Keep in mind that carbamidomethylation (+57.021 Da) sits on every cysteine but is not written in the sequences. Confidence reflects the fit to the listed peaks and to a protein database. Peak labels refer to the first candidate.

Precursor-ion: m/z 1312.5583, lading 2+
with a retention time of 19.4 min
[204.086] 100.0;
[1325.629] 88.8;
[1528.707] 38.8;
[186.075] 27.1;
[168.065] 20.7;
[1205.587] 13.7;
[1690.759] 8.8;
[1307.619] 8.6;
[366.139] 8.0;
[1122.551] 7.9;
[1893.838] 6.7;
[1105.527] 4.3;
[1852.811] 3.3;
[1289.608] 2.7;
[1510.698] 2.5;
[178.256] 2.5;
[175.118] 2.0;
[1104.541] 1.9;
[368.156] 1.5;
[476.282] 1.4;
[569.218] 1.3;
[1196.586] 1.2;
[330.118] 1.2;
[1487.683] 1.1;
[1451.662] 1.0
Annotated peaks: 175.12 = y1, 476.28 = y4, 368.16 = b3-H2O, 168.07 = ox HexNAc-2H2O, 186.08 = ox HexNAc-H2O, 204.09 = ox HexNAc, 366.14 = ox HexHexNAc, 1122.55 = Y0, 1325.63 = Y1, 1528.71 = Y2, 1690.76 = Y3, 1852.81 = Y4
Candidate peptides:
  EQQFN(+1501.56)STIR	good
Molecular formula: C105H170N20O57 | Mass error: +0.1 ppm | Explained intensity: 86% | Order not shown by the fragments: E1-N5, S6-I8

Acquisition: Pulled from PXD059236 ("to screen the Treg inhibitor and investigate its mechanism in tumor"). Taxon: Homo sapiens. The sample: strain: HEK293T expressing RUNX1-Clu-Myc; genotype: overexpression of RUNX1-Clu-Myc; treatment: MG132 then Lanatoside C; dose: MG132 5 µM; time: MG132 1 h, then Lanatoside C 6 h. The digestion used trypsin. Precursors were fragmented using HCD; instrument: Orbitrap Fusion Lumos.